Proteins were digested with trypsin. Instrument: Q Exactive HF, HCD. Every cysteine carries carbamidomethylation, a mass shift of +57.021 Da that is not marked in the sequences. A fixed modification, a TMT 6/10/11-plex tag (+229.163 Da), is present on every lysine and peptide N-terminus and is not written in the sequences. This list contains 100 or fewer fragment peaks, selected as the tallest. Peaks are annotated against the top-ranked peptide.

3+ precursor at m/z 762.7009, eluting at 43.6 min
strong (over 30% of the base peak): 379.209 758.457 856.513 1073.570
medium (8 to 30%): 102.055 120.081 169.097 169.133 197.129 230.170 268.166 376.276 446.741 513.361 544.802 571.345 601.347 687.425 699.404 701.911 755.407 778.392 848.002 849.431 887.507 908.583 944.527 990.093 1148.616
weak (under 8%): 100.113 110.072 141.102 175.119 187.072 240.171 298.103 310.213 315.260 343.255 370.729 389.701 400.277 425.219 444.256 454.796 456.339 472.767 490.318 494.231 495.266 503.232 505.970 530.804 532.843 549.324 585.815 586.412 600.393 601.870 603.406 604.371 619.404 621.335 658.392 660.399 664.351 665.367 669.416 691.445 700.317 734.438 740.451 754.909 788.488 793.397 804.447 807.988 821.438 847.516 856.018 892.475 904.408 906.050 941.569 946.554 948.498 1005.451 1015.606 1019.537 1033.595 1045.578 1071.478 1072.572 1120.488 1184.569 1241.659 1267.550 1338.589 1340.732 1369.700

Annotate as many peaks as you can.
y(1) = 175.119, y(5) = 700.317, y(7) = 904.408, y(8) = 1005.451, y(8)^2 = 503.232, y(9) = 1120.488, y(10) = 1267.550, y(11) = 1338.589, b(3) = 549.324, b(4) = 664.351, b(5) = 778.392, b(6) = 849.431, b(7) = 948.498, b(8) = 1019.537, y(8)-H2O^2 = 494.231, a(6) = 821.438, immonium E = 102.055, immonium H = 110.072, immonium F = 120.081, intact tag = 230.170

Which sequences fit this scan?
AFTDNAVAFDTGFCHVER 0.99